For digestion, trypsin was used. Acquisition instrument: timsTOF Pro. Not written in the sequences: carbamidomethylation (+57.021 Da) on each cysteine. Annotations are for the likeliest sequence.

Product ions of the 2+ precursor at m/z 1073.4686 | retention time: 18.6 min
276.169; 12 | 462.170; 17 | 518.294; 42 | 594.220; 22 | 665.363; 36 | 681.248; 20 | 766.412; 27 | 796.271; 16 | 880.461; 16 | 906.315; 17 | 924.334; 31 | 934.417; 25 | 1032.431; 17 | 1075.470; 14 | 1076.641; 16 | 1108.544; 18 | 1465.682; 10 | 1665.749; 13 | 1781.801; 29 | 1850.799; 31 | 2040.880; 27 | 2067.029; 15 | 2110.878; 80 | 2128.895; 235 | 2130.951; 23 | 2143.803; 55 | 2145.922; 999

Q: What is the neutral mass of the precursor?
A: Taking the proton mass 1.00728 off the m/z and then multiplying by 2 gives 2144.923 Da.

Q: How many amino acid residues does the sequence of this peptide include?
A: It contains 18 residues.

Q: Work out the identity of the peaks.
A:
276.169  y2
462.170  b4-18
518.294  y4
594.220  b5
665.363  y5
681.248  b6
766.412  y6
796.271  b7
880.461  y7
906.315  b8-18
924.334  b8
934.417  y16^2+
1108.544  y9
1465.682  y12
1850.799  y16-17
2145.922  parent

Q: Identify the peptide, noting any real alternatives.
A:
1. DYSNNSDQNNNNTFELTR (99%)

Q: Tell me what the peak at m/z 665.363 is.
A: Peak at m/z 665.363, assigned y5: the last 5 residues (FELTR), charge 1+.

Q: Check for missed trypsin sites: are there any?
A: The peptide contains none.